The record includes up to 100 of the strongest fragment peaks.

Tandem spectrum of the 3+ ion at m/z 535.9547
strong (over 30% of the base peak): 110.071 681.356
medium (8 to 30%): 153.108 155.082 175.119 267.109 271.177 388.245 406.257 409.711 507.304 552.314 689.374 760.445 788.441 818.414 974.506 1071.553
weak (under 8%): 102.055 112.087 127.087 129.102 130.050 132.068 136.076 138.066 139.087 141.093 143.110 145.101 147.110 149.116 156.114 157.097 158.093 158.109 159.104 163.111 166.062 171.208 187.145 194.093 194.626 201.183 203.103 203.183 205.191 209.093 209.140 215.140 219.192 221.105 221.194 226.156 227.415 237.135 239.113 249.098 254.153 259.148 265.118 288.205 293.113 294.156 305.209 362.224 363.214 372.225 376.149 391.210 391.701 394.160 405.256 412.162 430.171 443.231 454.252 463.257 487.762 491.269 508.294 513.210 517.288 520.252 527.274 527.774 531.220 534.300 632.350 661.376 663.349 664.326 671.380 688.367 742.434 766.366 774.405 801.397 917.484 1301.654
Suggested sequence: (itraq8)-TEPGVHEYTIR, very strong, 99%
PTMs: an iTRAQ 8-plex tag on the N-terminus | Molecular formula: C64[13C]7H112N19[15N]O22 | Mass error: -2.6 ppm | Bond coverage: 9 of 10
Fragment annotation: imm. E at 102.055 | imm. H at 110.071 | imm. R-17 at 112.087 | int. PG-28 at 127.087 | int. GV-28 at 129.102 | imm. Y at 136.076 | int. PG at 155.082 | int. GV at 157.097 | y1-17 at 158.093 | y1 at 175.119 | int. TI-28 at 187.145 | int. VH-28 at 209.140 | int. TI at 215.140 | int. VH at 237.135 | int. HE-28 at 239.113 | int. HE-18 at 249.098 | int. YT at 265.118 | int. HE at 267.109 | y2-17 at 271.177 | y2 at 288.205 | int. EY at 293.113 | int. GVH at 294.156 | y3-17 at 372.225 | int. EYT-18 at 376.149 | int. PGVH at 391.210 | int. EYT at 394.160 | b1 at 406.257 | y6^2 at 409.711 | int. HEY-18 at 412.162 | int. HEY at 430.171 | b6-18^2 at 454.252 | b6^2 at 463.257 | y8^2 at 487.762 | a2 at 507.304 | b2-18 at 517.288 | int. PGVHE at 520.252 | y9-18^2 at 527.274 | b7^2 at 527.774 | int. HEYT at 531.220 | y4-18 at 534.300 | y4 at 552.314 | b3 at 632.350 | y5-18 at 663.349 | y5-17 at 664.326 | b4-18 at 671.380 | y5 at 681.356 | b4 at 689.374 | a5 at 760.445 | b5 at 788.441 | y6-17 at 801.397 | y6 at 818.414 | y7 at 917.484 | y8 at 974.506 | y9 at 1071.553

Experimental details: The sample under study is from Capra hircus. The protein sample was treated with trypsin for digestion. MS/MS acquired on Q Exactive HF.